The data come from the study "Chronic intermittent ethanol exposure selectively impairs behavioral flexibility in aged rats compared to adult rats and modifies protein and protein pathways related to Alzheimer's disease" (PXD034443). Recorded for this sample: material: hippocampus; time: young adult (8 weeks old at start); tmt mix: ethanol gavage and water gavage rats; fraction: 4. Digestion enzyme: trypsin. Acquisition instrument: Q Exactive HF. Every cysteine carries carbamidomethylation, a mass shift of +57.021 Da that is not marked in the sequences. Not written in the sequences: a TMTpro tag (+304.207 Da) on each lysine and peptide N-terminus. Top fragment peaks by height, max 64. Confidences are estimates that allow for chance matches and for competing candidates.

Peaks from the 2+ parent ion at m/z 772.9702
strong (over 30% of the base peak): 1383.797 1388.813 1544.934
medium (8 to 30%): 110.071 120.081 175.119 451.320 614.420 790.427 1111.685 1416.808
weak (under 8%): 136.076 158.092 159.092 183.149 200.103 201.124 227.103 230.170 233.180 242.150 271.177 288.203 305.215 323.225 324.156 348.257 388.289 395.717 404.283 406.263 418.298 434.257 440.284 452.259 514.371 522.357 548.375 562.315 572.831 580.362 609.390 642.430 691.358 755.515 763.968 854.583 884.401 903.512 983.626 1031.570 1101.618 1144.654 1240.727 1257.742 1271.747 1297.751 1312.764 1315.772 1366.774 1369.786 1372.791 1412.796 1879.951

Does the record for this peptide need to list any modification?
Nope.

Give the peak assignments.
mz,ion
1544.934,precursor
175.119,y1
1111.685,y9
790.427,b4
1031.570,b6
691.358,b3
903.512,b5
854.583,y7
305.215,intact tag
434.257,b1
1144.654,b7
983.626,y8
755.515,y6
1257.742,b8
763.968,precursor-H2O^2+
562.315,b2
271.177,y2-NH3
642.430,y5
288.203,y2
514.371,y4
406.263,a1
158.092,y1-NH3

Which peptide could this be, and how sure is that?
1. EQEVLQLLIR - 99%

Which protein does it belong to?
Ankyrin repeat domain containing 50 (Ankrd50, F1LWB9), residues 493 to 502.

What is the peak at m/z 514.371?
The peak at m/z 514.371 is the ion y4, which here means the last 4 residues (LLIR), charge 1+.

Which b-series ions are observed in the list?
b1, b2, b3, b4, b5, b6, b7 and b8.